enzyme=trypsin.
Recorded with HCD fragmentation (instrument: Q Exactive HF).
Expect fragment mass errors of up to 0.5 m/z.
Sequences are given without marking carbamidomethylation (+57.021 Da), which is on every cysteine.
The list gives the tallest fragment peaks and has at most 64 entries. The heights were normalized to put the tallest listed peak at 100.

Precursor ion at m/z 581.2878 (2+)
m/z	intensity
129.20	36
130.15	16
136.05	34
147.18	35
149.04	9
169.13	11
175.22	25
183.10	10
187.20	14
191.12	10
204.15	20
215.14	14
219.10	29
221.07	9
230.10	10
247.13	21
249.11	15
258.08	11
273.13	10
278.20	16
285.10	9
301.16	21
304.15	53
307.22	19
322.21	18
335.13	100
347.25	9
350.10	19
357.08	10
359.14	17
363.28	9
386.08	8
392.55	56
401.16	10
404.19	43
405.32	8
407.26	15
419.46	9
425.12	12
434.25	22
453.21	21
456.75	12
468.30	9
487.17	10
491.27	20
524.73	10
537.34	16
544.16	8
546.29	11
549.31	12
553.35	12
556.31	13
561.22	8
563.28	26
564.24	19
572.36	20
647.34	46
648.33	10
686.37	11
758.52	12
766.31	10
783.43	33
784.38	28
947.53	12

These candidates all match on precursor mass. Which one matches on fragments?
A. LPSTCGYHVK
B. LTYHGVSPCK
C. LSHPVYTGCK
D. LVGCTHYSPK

B

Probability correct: 99%
Assignments:
147.18 → y1
307.22 → y2
404.19 → y3
491.27 → y4
647.34 → y6
784.38 → y7
392.55 → y7^2+
947.53 → y8
215.14 → b2
758.52 → b7
129.20 → y1-18
187.20 → a2
136.05 → immonium Y
405.32 → y3 M+1
648.33 → y6 M+1